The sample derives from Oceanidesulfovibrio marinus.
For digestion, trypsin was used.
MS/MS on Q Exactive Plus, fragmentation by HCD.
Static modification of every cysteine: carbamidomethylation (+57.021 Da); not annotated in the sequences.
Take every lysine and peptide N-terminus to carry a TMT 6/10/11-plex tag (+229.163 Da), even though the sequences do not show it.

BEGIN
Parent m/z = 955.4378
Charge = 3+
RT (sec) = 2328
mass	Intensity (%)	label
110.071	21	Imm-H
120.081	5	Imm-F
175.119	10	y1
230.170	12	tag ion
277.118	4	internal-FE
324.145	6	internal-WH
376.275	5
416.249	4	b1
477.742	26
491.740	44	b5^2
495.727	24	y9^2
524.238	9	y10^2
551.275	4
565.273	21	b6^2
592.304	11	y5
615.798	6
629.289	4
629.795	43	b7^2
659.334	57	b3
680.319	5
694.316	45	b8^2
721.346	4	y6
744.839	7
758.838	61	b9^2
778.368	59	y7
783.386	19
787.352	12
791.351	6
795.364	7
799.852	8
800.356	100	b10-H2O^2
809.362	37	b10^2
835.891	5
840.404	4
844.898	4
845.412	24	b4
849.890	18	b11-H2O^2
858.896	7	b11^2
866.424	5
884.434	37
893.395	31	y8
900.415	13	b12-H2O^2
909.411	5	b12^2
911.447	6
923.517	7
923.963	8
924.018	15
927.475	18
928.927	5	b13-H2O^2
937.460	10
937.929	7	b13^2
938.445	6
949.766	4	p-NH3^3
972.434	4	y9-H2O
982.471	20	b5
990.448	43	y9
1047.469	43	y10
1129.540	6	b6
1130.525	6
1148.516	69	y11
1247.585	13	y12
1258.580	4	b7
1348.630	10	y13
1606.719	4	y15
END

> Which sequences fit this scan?
WQDWHFEEETVTGPN[+0.9840]GETSTQR - firm

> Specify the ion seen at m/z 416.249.
The ion b1 gives the peak at m/z 416.249; it corresponds to the first residue (W), charge 1+.